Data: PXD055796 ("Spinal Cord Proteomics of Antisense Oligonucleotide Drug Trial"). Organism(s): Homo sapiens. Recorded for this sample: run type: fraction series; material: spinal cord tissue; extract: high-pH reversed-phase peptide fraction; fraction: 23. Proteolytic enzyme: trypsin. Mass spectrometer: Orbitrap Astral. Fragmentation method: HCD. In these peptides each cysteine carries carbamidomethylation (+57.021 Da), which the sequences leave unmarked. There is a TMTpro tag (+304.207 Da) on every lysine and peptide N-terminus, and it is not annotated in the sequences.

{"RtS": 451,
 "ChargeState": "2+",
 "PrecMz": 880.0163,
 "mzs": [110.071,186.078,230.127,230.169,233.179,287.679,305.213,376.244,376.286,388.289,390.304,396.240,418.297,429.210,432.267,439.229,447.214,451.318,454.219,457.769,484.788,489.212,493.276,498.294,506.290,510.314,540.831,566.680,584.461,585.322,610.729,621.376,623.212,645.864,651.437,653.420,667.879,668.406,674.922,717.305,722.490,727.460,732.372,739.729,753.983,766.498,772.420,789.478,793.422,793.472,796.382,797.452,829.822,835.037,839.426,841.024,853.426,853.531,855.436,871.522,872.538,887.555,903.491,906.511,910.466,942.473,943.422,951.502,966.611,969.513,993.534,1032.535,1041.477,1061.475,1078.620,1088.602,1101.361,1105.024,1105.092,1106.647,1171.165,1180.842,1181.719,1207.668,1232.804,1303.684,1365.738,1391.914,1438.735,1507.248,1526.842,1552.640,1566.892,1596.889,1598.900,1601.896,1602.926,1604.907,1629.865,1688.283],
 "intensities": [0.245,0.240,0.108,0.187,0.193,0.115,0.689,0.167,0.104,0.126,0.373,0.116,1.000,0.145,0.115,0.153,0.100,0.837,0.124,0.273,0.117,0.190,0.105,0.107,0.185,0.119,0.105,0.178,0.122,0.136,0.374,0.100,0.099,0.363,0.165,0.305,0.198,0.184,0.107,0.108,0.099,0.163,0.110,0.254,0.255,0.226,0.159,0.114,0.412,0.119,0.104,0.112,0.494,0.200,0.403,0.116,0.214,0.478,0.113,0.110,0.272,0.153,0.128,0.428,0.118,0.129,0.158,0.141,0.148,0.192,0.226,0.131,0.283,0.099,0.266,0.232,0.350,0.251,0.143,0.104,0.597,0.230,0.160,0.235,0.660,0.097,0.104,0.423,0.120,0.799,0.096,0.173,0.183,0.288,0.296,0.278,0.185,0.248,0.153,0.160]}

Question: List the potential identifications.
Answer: {"ICSQLSLTTK": "99%"}

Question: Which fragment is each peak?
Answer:
mz,ion
451.318,y(1)
653.420,y(3)
766.498,y(4)
853.531,y(5)
966.611,y(6)
1181.719,y(8)
418.297,b(1)
793.422,b(4)
906.511,b(5)
993.534,b(6)
1207.668,b(8)
1088.602,b(7)-H2O
390.304,a(1)
489.212,internal CSQL
305.213,whole tag

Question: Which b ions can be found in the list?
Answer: b1, b4, b5, b6 and b8.

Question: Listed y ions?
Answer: y1, y3, y4, y5, y6 and y8.